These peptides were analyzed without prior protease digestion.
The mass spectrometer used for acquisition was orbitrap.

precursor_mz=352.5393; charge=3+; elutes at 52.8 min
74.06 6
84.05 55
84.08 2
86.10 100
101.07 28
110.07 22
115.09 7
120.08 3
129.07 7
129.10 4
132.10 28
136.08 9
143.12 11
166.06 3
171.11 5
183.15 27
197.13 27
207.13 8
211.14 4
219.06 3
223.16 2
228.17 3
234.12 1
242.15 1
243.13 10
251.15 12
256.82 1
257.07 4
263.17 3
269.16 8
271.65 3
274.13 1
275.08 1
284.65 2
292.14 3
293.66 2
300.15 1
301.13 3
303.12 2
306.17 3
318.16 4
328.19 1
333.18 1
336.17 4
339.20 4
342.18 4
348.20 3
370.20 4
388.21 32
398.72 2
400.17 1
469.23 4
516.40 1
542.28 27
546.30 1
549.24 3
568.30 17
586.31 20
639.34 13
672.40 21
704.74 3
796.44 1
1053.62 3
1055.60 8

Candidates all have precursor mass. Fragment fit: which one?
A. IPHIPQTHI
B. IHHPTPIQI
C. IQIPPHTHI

Answer: B (IHHPTPIQI). In terms of matched b and y ions, the counts are 4 for A, 9 for B and 3 for C.

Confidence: secure, 99%
Fragment assignments: {"74.06": "Imm-T", "84.05": "Imm-Q-NH3", "86.10": "Imm-L/I", "101.07": "Imm-Q", "110.07": "Imm-H", "132.10": "y(1)", "183.15": "int. PI-CO", "211.14": "int. PI", "223.16": "a(2)", "242.15": "y(2)-H2O", "243.13": "b(4)²⁺", "251.15": "b(2)", "284.65": "b(5)-H2O²⁺", "293.66": "b(5)²⁺", "318.16": "int. HPT-H2O", "333.18": "b(6)-H2O²⁺", "336.17": "int. HPT", "339.20": "int. PIQ", "342.18": "b(6)²⁺", "370.20": "b(3)-H2O", "388.21": "b(3)", "398.72": "b(7)²⁺", "568.30": "b(5)-H2O", "586.31": "b(5)", "796.44": "b(7)", "1055.60": "parent"}